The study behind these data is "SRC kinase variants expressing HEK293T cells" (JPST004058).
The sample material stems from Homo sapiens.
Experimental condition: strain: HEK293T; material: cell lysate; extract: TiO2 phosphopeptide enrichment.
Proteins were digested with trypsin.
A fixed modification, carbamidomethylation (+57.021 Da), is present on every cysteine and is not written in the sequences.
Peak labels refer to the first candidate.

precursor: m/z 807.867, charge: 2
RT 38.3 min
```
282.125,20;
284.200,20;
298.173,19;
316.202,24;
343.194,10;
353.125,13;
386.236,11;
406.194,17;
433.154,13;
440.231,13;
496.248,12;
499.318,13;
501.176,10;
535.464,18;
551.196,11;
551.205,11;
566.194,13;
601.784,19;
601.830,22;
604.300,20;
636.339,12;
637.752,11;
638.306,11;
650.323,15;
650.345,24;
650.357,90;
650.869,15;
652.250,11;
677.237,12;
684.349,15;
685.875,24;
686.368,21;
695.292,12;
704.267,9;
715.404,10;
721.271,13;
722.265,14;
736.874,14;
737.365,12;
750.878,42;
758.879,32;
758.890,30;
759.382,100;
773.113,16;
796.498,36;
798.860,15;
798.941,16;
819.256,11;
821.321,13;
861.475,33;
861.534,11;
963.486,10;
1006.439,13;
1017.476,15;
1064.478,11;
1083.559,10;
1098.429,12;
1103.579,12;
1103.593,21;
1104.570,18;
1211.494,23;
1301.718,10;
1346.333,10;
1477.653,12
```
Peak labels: 386.24 is y4, 499.32 is y5, 796.50 is y8, 963.49 is y9, 1477.65 is y13, 551.21 is b4, 652.25 is b5, 819.26 is b6, 298.17 is y3-17, 721.27 is b6-98, 1211.49 is b10-18, 601.78 is b11-98^2+, 758.88 is prec-98^2+, 798.86 is prec-18^2+
Call: HY[Phospho]GITS[Phospho]PISLAAPK
Reliability: almost certain
Modified residues: phosphorylation on Y2 and phosphorylation on S6
Theoretical neutral mass: 1613.7256 Da
Intensity explained: 20%
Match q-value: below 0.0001
Species: Homo sapiens
Neutral mass: 1613.719 Da
Stretches of unproven order: Y2-I4, P7-S9, A11-K14